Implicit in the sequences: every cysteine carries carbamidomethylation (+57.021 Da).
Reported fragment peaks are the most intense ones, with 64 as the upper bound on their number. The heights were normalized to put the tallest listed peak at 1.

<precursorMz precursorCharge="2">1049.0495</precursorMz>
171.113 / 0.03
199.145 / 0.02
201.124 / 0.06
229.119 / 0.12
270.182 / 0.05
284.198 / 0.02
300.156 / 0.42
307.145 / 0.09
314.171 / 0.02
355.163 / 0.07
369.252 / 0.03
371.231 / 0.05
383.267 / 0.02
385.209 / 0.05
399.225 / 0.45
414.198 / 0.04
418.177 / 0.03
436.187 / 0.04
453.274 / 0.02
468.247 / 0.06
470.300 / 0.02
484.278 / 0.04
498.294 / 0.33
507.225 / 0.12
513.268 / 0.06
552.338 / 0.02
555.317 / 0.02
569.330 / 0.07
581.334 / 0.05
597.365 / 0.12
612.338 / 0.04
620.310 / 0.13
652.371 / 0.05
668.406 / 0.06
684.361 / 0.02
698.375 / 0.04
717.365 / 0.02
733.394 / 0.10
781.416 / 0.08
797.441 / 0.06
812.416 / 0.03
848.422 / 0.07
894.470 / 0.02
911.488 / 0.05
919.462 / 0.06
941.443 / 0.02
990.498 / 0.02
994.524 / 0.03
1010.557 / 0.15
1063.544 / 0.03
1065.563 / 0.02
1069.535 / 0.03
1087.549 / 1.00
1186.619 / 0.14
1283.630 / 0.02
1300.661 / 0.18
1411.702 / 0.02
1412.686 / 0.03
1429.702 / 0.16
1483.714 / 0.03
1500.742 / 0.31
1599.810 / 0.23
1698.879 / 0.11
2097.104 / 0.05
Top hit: DIAVVVAENVPAADILAECK (secure)
Calculated monoisotopic mass: 2096.0824 Da
Mass error: +1.0 ppm
Matched intensity: 88%
Bonds covered: 17 of 19
Residues the ladder does not order: D1-I2, C19-K20
Labelled peaks: 171.11: int(AV) | 199.15: int(VV) | 201.12: a2 | 229.12: b2 | 270.18: int(AVV) | 284.20: int(IAV) | 300.16: b3 | 307.15: y2 | 314.17: int(LAE) | 355.16: int(PAAD) | 369.25: int(AVVV) | 371.23: a4 | 383.27: int(IAVV) | 399.23: b4 | 414.20: int(VAEN) | 418.18: y3-H2O | 436.19: y3 | 468.25: int(PAADI) | 470.30: a5 | 498.29: b5 | 507.23: y4 | 581.33: int(PAADIL) | 597.37: b6 | 620.31: y5 | 668.41: b7 | 733.39: y6 | 797.44: b8 | 848.42: y7 | 911.49: b9 | 919.46: y8 | 990.50: y9 | 1010.56: b10 | 1069.54: y10-H2O | 1087.55: y10 | 1186.62: y11 | 1283.63: y12-NH3 | 1300.66: y12 | 1411.70: y13-H2O | 1412.69: y13-NH3 | 1429.70: y13 | 1483.71: y14-NH3 | 1500.74: y14 | 1599.81: y15 | 1698.88: y16 | 2097.10: precursor

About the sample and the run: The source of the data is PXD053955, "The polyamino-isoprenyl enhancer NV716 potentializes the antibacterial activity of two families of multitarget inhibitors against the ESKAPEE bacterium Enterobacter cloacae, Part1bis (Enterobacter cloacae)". The biological source of the sample is Enterobacter cloacae. Experimental condition: strain: ATCC 23355; material: cell lysate; extract: streptavidin enrichment of click-labelled proteins. The protein sample was treated with trypsin for digestion. Mass spectrometer used: Q Exactive Plus. Fragment peaks have been charge-reduced to 1+ wherever their charge could be determined.